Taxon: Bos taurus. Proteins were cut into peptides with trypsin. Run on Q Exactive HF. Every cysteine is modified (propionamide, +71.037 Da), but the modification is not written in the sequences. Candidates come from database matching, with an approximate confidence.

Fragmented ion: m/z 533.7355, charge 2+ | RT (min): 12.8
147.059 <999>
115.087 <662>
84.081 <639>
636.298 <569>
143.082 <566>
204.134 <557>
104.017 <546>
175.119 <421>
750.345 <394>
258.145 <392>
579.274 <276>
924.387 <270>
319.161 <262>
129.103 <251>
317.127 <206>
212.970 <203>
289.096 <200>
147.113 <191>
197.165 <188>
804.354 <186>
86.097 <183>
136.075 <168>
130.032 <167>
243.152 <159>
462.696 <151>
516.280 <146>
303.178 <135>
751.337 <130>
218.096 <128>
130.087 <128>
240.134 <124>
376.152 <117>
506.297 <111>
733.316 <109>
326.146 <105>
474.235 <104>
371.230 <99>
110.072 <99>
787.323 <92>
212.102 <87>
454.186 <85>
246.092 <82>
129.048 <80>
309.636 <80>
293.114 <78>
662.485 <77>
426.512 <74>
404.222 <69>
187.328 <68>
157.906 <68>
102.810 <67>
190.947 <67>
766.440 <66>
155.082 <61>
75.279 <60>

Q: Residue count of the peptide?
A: The peptide is 10 residues long.

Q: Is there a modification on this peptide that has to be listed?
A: No, none to report.

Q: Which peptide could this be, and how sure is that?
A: AACNGPYDGK
How sure: almost certain
Lower-ranked matches: none

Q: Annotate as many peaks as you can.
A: y1 (147.113), y2 (204.134), y3 (319.161), y5 (579.274), y6 (636.298), y7 (750.345), y8 (924.387), y8^2 (462.696), b2 (143.082), b3 (317.127), y1-18 (129.103), y1-17 (130.087), y7-17 (733.316), y8-17^2 (454.186), a2 (115.087), internal PYD (376.152), imm. K-17 (84.081), imm. Y (136.075)

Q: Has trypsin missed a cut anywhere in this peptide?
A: It has none.

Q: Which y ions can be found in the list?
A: y1, y2, y3, y5, y6, y7 and y8.

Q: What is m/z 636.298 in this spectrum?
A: The signal at m/z 636.298 corresponds to y6, namely the last 6 residues (GPYDGK), charge 1+.

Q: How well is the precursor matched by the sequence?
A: The error is +1.4 ppm relative to the theoretical m/z of 533.7347.